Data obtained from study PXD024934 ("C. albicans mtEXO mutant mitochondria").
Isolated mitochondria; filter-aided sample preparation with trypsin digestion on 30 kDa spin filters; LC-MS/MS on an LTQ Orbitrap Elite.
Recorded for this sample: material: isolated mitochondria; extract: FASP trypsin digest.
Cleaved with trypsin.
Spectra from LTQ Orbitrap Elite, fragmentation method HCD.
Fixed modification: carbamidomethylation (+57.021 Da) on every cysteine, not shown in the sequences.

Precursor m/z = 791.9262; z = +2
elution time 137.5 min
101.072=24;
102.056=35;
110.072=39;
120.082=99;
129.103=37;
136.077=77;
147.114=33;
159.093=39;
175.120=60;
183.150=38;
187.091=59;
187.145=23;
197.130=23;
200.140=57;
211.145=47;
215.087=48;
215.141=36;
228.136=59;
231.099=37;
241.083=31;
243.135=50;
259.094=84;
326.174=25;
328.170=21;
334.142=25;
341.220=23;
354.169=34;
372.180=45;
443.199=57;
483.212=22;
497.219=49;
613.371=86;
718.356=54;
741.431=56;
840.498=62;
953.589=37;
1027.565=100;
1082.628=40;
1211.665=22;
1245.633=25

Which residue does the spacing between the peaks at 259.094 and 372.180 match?
Observed difference: 113.086. Matching residue: leucine or isoleucine (L/I). Residue mass: 113.084.

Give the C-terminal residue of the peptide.
It is arginine (R).

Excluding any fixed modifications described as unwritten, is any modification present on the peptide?
Negative.

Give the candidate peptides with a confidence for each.
EELEELVQPLLDR [very strong]

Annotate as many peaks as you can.
Imm-Q at 101.072, a1 at 102.056, y1 at 175.120, a2 at 231.099, b2-H2O at 241.083, b2 at 259.094, internal LVQ at 341.220, b3-H2O at 354.169, b3 at 372.180, b4-H2O at 483.212, y5 at 613.371, y6 at 741.431, y7 at 840.498, y8 at 953.589, y9 at 1082.628, y10 at 1211.665